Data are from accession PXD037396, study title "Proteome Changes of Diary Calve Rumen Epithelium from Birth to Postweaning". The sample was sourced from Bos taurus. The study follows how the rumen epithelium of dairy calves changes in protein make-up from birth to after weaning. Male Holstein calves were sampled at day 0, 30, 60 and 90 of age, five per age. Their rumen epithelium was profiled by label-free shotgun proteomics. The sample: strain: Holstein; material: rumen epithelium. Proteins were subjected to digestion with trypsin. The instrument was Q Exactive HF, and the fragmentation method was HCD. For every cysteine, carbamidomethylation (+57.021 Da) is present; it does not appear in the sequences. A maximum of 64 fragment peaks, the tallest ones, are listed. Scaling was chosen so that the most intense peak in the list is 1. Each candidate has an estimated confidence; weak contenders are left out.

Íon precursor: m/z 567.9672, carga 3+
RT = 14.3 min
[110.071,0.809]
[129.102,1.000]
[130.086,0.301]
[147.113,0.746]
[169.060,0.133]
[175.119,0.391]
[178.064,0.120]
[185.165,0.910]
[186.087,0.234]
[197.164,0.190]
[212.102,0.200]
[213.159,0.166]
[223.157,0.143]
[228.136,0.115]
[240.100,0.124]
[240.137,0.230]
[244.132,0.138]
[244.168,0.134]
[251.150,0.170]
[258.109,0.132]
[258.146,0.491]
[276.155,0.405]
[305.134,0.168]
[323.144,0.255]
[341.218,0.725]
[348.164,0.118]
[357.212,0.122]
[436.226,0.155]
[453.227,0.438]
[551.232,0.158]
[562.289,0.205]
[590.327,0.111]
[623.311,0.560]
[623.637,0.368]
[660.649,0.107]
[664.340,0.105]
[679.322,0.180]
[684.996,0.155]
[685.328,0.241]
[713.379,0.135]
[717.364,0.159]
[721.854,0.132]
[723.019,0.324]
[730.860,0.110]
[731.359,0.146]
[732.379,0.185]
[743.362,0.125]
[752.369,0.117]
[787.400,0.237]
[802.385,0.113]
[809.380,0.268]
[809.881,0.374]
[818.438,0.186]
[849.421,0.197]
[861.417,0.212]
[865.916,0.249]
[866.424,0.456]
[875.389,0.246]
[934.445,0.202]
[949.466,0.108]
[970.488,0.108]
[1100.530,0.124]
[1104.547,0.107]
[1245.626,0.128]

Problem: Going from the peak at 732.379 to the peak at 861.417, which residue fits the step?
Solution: Gap of 129.038 observed, consistent with residue mass 129.043 for glutamate (E).

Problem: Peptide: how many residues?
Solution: 14 residues in total.

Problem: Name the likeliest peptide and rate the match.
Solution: KIEQVDKEDEVIEK, 0.99

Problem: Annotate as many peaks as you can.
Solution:
  129.102 y1-H2O
  147.113 y1
  258.146 y2-H2O
  276.155 y2
  130.086 y1-NH3
  787.400 y13++
  861.417 y7
  562.289 parent-NH3+++
  732.379 y6
  731.359 y12++ M+1
  713.379 b6
  721.854 y12-H2O++
  730.860 y12++
  1104.547 y9

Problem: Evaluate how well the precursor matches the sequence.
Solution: Error -2.0 ppm vs. calculated m/z 567.9684.

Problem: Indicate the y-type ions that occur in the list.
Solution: y1, y2, y6, y7, y9, y12 and y13.